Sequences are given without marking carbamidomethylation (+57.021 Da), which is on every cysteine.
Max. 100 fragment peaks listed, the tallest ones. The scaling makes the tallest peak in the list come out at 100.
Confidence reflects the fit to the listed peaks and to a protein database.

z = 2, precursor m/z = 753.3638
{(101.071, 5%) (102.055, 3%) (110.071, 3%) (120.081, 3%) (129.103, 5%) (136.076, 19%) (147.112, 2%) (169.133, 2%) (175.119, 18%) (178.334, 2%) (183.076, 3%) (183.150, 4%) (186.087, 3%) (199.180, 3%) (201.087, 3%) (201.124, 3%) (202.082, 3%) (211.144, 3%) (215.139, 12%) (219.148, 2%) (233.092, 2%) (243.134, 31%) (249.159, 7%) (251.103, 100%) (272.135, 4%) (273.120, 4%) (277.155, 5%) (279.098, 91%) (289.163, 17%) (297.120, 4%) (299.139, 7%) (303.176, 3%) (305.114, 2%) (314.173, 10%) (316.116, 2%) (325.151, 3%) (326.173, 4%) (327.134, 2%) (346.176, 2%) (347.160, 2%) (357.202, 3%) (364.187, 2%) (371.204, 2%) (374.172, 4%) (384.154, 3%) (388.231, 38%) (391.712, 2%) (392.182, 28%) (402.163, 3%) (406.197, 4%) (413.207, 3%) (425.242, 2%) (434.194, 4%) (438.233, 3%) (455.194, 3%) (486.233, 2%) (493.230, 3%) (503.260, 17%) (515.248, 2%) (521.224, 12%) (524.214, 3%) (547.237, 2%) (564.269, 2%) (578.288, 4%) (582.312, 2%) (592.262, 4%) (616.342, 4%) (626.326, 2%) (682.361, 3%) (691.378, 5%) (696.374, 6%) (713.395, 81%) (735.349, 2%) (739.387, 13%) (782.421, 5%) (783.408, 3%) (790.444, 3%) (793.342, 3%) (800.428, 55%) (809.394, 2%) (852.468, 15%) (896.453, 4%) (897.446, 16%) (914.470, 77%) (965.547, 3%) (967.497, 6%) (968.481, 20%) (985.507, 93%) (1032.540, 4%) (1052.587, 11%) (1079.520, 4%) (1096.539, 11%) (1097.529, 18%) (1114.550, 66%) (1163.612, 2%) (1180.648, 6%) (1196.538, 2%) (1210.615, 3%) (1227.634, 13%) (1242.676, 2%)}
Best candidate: DYLEANSPIDVNR, probability 0.99
Calculated monoisotopic mass: 1504.7158 Da; Explained intensity: 85%; Backbone bonds with an ion: 11 of 12; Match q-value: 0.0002; Protein's organism: Vibrio cholerae; Neutral mass: 1504.713 Da
Ion assignments:
251.103  a2
985.507  y9
279.098  b2
713.395  y6
914.470  y8
1114.550  y10
800.428  y7
388.231  y3
243.134  int(LE)
392.182  b3
968.481  y9-NH3
136.076  Y immonium
175.119  y1
1097.529  y10-NH3
289.163  y2
503.260  y4
897.446  y8-NH3
1227.634  y11
215.139  int(LE-CO)
521.224  b4
1096.539  y10-H2O
314.173  int(LEA)
249.159  int(YL-CO)
967.497  y9-H2O
696.374  y6-NH3
277.155  int(YL)
782.421  y7-H2O
616.342  y5
272.135  y2-NH3
896.453  y8-H2O
592.262  b5
326.173  int(PID)
374.172  b3-H2O
183.150  int(PI-CO)
406.197  int(YLE)
273.120  int(ANS)
793.342  b7
202.082  int(NS)
1210.615  y11-NH3
183.076  int(EA-H2O)
201.087  int(EA)
186.087  int(AN)
493.230  a4
357.202  y6++
413.207  int(SPID)
102.055  E immonium
211.144  int(PI)
783.408  y7-NH3
402.163  int(EANS)
391.712  y7-H2O++
564.269  a5
364.187  a3
486.233  y4-NH3
371.204  y3-NH3
425.242  int(PIDV)

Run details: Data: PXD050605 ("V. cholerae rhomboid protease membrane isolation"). The sample is from Vibrio cholerae O1 biovar El Tor str. N16961. The sample: strain: N16961; material: membrane fraction; fraction: gel band 10. Protease for the digest: trypsin. The spectra were recorded on Orbitrap Fusion Lumos.